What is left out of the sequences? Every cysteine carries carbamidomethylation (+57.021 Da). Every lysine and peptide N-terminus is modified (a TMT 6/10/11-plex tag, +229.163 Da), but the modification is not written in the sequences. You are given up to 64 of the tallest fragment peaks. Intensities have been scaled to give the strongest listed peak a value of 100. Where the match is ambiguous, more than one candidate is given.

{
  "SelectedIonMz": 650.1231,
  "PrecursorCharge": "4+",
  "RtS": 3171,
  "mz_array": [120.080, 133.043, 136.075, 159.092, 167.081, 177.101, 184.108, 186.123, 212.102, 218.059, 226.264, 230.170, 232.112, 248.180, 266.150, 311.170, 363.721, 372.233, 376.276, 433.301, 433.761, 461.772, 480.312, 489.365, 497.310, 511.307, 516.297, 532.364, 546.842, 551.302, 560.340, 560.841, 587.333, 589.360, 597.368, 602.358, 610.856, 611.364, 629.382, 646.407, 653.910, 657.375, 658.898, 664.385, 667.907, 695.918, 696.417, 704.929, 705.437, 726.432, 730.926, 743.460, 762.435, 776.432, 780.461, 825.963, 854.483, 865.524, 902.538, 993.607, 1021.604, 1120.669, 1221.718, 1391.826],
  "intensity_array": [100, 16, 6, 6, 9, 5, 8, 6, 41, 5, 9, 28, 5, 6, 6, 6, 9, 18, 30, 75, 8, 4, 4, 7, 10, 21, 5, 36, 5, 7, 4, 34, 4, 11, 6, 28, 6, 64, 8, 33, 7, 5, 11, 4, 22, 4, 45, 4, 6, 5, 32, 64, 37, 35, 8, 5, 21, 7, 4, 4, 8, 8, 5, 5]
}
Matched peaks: y1 at 376.276, y3 at 532.364, y4 at 646.407, y5 at 743.460, y5++ at 372.233, b3 at 865.524, b4++ at 461.772, b5 at 1021.604, b5++ at 511.307, b6 at 1120.669, b6++ at 560.841, b7 at 1221.718, b7++ at 611.364, b8++ at 667.907, b9 at 1391.826, b9++ at 696.417, b10++ at 776.432, b11++ at 825.963, b12++ at 854.483, y4-NH3 at 629.382, y5-NH3 at 726.432, y5-NH3++ at 363.721, b7-H2O++ at 602.358, b8-H2O++ at 658.898, a5 at 993.607, PN-CO internal at 184.108, PN internal at 212.102, GC internal at 218.059, PNV internal at 311.170, immonium F at 120.080, immonium C(cam) at 133.043, immonium Y at 136.075, whole tag at 230.170
Best hit: YKDGVVTIGCVGFPNVGK
Certainty: 0.99
Mods: only the fixed ones; Formula: C110[13C]12H196N25[15N]3O31S; Monoisotopic mass: 2596.4656 Da; Error: -0.9 ppm; Bonds covered: 14 of 17

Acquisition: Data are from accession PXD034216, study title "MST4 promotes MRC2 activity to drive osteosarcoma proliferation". The origin of the sample is Homo sapiens. Sample conditions: strain: SaOS-2; material: osteosarcoma cells; tmt mix: MST4 overexpression and empty vector control, three replicates each. Peptides were produced with trypsin as the protease. Peptides were fragmented with HCD and the spectra were recorded on Orbitrap Fusion.